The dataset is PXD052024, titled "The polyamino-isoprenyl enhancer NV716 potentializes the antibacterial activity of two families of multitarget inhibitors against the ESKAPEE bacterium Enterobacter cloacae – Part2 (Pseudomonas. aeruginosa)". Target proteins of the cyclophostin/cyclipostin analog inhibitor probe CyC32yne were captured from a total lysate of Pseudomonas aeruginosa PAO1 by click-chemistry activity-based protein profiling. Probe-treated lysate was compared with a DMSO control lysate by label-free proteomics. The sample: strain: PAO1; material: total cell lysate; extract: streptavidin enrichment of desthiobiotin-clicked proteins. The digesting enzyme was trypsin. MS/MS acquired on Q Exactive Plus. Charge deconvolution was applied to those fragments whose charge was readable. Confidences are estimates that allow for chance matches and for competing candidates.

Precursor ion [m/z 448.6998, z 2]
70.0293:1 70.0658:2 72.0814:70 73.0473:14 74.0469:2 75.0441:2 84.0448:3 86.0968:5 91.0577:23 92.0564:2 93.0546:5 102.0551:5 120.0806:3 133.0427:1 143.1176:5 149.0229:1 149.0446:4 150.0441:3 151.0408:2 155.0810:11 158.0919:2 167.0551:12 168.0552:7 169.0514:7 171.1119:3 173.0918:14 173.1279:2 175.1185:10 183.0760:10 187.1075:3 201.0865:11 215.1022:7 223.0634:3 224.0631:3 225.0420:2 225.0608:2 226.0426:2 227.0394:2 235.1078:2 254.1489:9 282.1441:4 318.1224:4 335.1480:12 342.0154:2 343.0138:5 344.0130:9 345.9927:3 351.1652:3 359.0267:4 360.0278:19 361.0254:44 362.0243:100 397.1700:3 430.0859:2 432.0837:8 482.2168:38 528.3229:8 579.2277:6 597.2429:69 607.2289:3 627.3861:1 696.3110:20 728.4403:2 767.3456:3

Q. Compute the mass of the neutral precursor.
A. The expression (m/z − 1.00728) × 2 evaluates to 895.385 Da.

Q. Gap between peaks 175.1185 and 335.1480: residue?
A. Observed difference: 160.0295. Matching residue: cysteine (C) with carbamidomethylation. Residue mass: 160.0306.

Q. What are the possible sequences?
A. EAVDFC(cam)R
Estimated confidence: firm, 99%

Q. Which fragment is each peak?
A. {"72.0814": "imm(V)", "84.0448": "imm(E-H2O)", "102.0551": "a1", "120.0806": "imm(F)", "133.0427": "imm(C(cam))", "143.1176": "int AV-CO", "158.0919": "y1-NH3", "171.1119": "int AV", "173.0918": "a2", "175.1185": "y1", "183.0760": "b2-H2O", "187.1075": "int VD-CO", "201.0865": "b2", "215.1022": "int VD", "282.1441": "b3-H2O", "318.1224": "y2-NH3", "335.1480": "y2", "397.1700": "b4-H2O", "482.2168": "y3", "579.2277": "y4-H2O", "597.2429": "y4", "696.3110": "y5", "767.3456": "y6"}

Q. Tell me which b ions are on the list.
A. b2.

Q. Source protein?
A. Bifunctional protein PutA (putA, A0A232D4Q0), residues 667 to 673; it is shared, with other genes numbering 1.

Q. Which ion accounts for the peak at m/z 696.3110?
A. The ion observed at m/z 696.3110 is y5. It represents the last 5 residues (VDFCR), charge 1+.

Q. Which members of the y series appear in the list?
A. y1, y2, y3, y4, y5 and y6.